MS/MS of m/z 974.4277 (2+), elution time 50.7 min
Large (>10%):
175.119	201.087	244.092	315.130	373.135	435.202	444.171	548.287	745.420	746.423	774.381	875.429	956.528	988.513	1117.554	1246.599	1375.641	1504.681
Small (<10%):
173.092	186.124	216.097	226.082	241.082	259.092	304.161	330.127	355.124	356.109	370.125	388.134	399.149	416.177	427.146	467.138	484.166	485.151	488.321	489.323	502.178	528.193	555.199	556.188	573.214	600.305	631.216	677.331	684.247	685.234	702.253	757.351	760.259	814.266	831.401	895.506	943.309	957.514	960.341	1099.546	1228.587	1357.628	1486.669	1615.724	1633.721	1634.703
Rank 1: AENEEEEELTPELMER, probability 0.99
Modifications: none | Error: -0.3 ppm | Bond coverage: 14 of 15 | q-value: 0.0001 | Observed mass: 1946.841 Da
Annotation: 173.092 is a2, 175.119 is y1, 201.087 is b2, 216.097 is int EN-CO, 226.082 is int EN-H2O, 241.082 is int EE-H2O, 244.092 is int EN, 259.092 is int EE, 304.161 is y2, 315.130 is b3, 355.124 is int ENE-H2O, 370.125 is int EEE-H2O, 373.135 is int ENE, 388.134 is int EEE, 416.177 is a4, 427.146 is b4-NH3, 435.202 is y3, 444.171 is b4, 502.178 is int ENEE, 548.287 is y4, 555.199 is b5-H2O, 556.188 is b5-NH3, 573.214 is b5, 677.331 is y5, 684.247 is b6-H2O, 685.234 is b6-NH3, 702.253 is b6, 757.351 is y6-NH3, 774.381 is y6, 814.266 is b7-NH3, 875.429 is y7, 943.309 is b8-NH3, 960.341 is b8, 988.513 is y8, 1099.546 is y9-H2O, 1117.554 is y9, 1228.587 is y10-H2O, 1246.599 is y10, 1357.628 is y11-H2O, 1375.641 is y11, 1486.669 is y12-H2O, 1504.681 is y12, 1615.724 is y13-H2O, 1633.721 is y13

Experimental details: Conditions of this sample: organism: Metallosphaera javensis; material: whole cells; treatment: none (host monoculture). Cleavage enzyme: trypsin. The instrument was Orbitrap Exploris 480, and the fragmentation method was HCD.